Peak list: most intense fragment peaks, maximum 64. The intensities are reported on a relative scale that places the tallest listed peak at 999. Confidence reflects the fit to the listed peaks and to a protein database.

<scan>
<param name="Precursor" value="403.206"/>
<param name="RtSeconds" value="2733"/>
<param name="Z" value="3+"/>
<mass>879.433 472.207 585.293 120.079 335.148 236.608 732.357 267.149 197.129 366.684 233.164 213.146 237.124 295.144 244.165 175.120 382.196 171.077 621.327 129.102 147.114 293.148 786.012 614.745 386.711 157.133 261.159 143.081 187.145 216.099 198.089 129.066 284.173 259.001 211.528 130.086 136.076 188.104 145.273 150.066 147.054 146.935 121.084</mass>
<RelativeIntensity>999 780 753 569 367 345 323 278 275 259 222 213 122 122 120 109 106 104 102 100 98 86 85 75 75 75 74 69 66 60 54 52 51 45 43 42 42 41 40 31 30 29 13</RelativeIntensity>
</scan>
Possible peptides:
* NTIFFIHC[+57.0215]R (0.99)
Modified residues: carbamidomethylation on C8
Molecular formula: C55H82N16O13S
Monoisotopic mass: 1206.5968 Da
Backbone bonds with an ion: 7 of 8
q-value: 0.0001
Protein match: Protein phosphatase, putative (PF3D7_1127000, Q8II93)
Stretches of unproven order: N1-T2
What each peak is:
| m/z | ion |
|---|---|
| 120.079 | imm F |
| 175.120 | y1 |
| 188.104 | a2 |
| 198.089 | b2-H2O |
| 216.099 | b2 |
| 233.164 | int(IF-CO) |
| 236.608 | y3²⁺ |
| 261.159 | int(IF) |
| 267.149 | int(FF-CO) |
| 293.148 | y4²⁺ |
| 295.144 | int(FF) |
| 335.148 | y2 |
| 366.684 | y5²⁺ |
| 472.207 | y3 |
| 585.293 | y4 |
| 732.357 | y5 |
| 879.433 | y6 |

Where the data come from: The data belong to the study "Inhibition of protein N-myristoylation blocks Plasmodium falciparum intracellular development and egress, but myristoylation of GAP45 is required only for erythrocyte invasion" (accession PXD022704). This sample is of Plasmodium falciparum 3D7 origin. Recorded for this sample: strain: 3D7; material: schizont-stage parasites (saponin-lysed infected erythrocytes); treatment: vehicle (DMSO); time: 11 hours labelling, 34 to 45 hours post-invasion; medium: RPMI 1640 with Albumax II; extract: YnMyr-labelled proteins, neutravidin enriched. Proteolysis was carried out with trypsin. The experiment used Q Exactive as its mass spectrometer.